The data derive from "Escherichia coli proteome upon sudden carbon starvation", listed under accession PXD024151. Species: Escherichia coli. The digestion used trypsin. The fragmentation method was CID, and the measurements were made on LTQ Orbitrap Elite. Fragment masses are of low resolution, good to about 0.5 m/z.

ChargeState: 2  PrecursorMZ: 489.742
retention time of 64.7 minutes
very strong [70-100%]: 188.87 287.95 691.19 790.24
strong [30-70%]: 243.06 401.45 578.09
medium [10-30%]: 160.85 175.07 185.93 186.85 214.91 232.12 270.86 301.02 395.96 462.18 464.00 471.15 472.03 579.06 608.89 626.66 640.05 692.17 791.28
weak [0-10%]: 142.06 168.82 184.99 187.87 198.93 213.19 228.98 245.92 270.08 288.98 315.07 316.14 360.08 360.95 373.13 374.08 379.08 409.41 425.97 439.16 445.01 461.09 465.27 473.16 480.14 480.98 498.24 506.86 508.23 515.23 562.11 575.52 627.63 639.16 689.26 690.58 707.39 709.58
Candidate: GMVLNYN(-nh3)GK, 65%
Neutral mass: 977.469 Da
Assigned peaks: a_2 at 160.85, y_2-H2O at 185.93, b_2 at 188.87, b_3-H2O at 270.08, b_3 at 287.95, y_3 at 301.02, y_8^2+ at 461.09, y_4 at 464.00, b_5 at 515.23, y_5 at 578.09, y_5 isotope at 579.06, y_6 at 691.19, y_6 isotope at 692.17, y_7 at 790.24, y_7 isotope at 791.28